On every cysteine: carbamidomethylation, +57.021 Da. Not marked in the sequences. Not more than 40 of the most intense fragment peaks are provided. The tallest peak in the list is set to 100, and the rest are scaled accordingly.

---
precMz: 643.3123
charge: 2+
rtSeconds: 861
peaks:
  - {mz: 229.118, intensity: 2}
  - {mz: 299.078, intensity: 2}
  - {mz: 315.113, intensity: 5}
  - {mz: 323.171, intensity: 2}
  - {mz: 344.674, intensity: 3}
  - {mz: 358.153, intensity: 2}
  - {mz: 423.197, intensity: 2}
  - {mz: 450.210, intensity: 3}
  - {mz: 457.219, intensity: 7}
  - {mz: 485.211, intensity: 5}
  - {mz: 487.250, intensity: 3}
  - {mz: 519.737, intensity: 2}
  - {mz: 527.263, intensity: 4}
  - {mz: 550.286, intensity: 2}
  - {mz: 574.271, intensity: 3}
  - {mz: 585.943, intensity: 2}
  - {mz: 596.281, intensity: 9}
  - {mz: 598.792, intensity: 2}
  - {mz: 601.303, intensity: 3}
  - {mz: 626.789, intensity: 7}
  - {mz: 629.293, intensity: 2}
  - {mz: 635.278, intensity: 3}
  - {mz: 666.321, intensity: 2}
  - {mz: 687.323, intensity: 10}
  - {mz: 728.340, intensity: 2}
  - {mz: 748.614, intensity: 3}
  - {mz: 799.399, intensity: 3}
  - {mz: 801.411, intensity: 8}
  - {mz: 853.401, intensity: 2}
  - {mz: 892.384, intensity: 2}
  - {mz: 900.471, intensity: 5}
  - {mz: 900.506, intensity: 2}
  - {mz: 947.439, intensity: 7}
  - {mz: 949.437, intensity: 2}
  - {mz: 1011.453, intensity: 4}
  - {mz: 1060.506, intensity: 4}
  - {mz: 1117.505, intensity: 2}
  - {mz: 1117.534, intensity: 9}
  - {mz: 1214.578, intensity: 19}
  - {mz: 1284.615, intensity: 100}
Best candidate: APGCVLSNPDQK (confident)
Mass error: -2.5 ppm | Backbone bonds with an ion: 8 of 11 | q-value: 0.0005 | From protein: Nuclear factor 1 C-type (Nfic, P70255) | Location: 101-112 | Residues whose order the peaks leave open: L6-S7, P9-D10, Q11-K12
Peaks accounted for: int(PGC) = 315.113; a5 = 457.219; b5 = 485.211; y4 = 487.250; int(PGCVL) = 527.263; y11-H2O 2+ = 598.792; y5 = 601.303; y7 = 801.411; y8 = 900.471; b10 = 1011.453; y9 = 1060.506; y10 = 1117.534; y11 = 1214.578

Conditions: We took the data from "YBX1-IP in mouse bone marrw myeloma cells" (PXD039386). The sample was prepared from Mus musculus. Conditions of this sample: material: bone marrow myeloma cells; treatment: immunoprecipitation with anti-YBX1 antibody; extract: YBX1 immunoprecipitate, in-gel trypsin digest. Digested with trypsin. The measurements used Q Exactive HF as the mass spectrometer and CID for fragmentation.